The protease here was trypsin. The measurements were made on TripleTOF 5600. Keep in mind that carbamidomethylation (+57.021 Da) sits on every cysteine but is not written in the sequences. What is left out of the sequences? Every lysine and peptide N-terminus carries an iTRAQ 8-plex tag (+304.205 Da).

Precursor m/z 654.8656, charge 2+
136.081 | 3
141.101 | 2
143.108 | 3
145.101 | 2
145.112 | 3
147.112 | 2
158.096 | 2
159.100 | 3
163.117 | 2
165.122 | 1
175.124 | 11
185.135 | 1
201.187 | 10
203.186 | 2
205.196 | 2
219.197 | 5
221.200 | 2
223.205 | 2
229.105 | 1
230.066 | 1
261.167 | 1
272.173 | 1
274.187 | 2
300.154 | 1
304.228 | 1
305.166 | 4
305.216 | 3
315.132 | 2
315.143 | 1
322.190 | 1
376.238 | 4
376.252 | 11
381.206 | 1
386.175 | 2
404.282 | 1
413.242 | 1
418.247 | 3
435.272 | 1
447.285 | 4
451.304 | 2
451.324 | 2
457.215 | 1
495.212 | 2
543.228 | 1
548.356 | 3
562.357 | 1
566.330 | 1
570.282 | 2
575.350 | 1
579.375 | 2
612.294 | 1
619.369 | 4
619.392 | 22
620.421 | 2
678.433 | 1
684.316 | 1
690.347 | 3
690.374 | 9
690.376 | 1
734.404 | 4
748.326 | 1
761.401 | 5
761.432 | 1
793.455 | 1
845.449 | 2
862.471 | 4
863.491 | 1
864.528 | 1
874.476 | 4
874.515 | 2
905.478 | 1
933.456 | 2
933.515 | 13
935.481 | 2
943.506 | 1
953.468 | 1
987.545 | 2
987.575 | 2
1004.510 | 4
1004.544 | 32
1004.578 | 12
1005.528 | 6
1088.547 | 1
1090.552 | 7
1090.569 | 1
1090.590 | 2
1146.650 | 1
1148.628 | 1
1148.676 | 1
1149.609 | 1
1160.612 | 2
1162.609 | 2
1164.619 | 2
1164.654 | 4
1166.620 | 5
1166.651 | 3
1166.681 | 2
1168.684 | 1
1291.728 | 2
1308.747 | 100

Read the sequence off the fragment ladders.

Precursor m/z = 654.8656, charge = 2+, neutral mass = 1307.717 Da.

y ladder from the C-terminus, baseline water + proton = 19.018:
y2 322.190: +303.172 = a gap, perhaps F + R
y3 435.272: +113.082 = L/I
y4 548.356: +113.084 = L/I
y5 619.392: +71.036 = A
y7 862.471: +243.079 = a gap, perhaps D + Q, or E + N
y8 933.515: +71.044 = A
The whole peptide (MH+) lies 375.21 above the last y ion, matching A with the terminal +304.21

Stepping through the b ions from the N-terminus, beginning from a proton (1.007):
b1 376.252: +375.245 = A with the terminal +304.21
b2 447.285: +71.033 = A
b3 575.350: +128.065 = Q
b4 690.374: +115.024 = D
b5 761.401: +71.027 = A
b6 874.476: +113.075 = L/I
b7 987.575: +113.099 = L/I
MH+ - H2O - last b ion: 303.14 = a gap, perhaps M(+15.99) + R

Result: AAQDALL(303.172 Da), incomplete where a mass is shown. I and L are not distinguished.

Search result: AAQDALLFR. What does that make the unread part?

- FR: calculated 303.170, observed 303.172
Total: 1307.750 Da calculated, 1307.717 Da from the precursor.

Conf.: 0.99
Ion assignments: 322.190 = y2 | 435.272 = y3 | 548.356 = y4 | 619.392 = y5 | 862.471 = y7 | 933.515 = y8 | 376.252 = b1 | 447.285 = b2 | 575.350 = b3 | 690.374 = b4 | 761.401 = b5 | 874.476 = b6 | 987.575 = b7 | 305.166 = y2-NH3 | 418.247 = y3-NH3 | 845.449 = y7-NH3 | 300.154 = DAL internal | 315.132 = AQD internal | 413.242 = DALL internal